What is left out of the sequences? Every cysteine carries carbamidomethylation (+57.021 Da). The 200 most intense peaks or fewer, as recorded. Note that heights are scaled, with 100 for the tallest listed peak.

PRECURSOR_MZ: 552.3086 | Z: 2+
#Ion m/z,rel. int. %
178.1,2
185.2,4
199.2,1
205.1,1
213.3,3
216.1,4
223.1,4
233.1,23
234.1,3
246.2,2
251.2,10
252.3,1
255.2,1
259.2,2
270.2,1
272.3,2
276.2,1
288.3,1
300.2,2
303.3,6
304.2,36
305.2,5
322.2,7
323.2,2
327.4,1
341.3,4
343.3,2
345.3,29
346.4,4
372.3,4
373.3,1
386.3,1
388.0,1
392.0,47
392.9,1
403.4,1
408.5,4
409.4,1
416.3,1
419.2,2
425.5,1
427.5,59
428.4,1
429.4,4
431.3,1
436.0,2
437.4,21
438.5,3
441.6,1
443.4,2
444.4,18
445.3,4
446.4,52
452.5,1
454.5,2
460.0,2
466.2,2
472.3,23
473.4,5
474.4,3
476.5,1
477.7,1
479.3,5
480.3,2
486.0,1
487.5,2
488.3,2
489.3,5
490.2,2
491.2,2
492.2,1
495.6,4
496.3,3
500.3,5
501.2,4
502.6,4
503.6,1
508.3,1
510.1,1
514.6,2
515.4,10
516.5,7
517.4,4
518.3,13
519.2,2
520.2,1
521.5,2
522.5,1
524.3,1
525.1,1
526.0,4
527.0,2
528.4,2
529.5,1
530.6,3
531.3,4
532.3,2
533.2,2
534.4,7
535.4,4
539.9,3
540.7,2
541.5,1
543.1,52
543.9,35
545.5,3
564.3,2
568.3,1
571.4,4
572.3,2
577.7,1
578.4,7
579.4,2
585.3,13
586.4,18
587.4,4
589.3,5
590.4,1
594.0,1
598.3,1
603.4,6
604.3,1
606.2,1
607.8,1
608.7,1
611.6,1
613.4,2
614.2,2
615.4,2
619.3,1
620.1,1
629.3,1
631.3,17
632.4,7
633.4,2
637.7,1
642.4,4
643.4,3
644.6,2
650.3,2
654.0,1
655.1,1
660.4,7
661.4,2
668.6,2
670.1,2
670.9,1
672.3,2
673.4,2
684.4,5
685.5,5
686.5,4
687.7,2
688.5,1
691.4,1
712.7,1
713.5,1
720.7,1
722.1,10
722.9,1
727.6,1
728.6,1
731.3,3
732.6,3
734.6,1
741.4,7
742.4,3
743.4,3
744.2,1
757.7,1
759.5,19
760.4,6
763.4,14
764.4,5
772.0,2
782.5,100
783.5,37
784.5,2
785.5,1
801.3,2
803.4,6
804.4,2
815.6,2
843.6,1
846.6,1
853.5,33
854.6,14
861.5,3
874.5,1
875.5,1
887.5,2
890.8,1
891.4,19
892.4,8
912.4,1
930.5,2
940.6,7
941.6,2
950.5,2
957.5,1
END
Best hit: YSAPVAAVPTK (very high, 99%)
Formula: C51H82N12O15 | Precursor mass error: +0.4 ppm | Matched intensity: 52% | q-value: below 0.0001 | Order not shown by the fragments: P9-K11
Assignments: 223.1 a2, 233.1 b2-H2O, 251.2 b2, 304.2 b3-H2O, 322.2 b3, 345.3 y3, 392.0 y8++, 419.2 b4, 427.5 y9++, 444.4 y4, 445.3 y4 13C, 500.3 b5-H2O, 515.4 y5, 518.3 b5, 519.2 b5 13C, 543.1 parent-H2O++, 571.4 b6-H2O, 572.3 b6-H2O 13C, 586.4 y6, 587.4 y6 13C, 589.3 b6, 590.4 b6 13C, 642.4 b7-H2O, 660.4 b7, 661.4 b7 13C, 741.4 b8-H2O, 742.4 b8-H2O 13C, 759.5 b8, 760.4 b8 13C, 782.5 y8, 783.5 y8 13C, 853.5 y9, 854.6 y9 13C, 940.6 y10, 941.6 y10 13C

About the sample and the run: This sample is of Magallana gigas origin. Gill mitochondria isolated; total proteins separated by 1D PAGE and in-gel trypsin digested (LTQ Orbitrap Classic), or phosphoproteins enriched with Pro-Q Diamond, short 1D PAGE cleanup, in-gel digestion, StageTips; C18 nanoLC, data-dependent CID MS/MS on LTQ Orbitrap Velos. Conditions of this sample: material: gill mitochondria; extract: phosphoprotein-enriched mitochondrial proteins. The digestion used trypsin. MS2 resolution: low (0.5 m/z tolerance).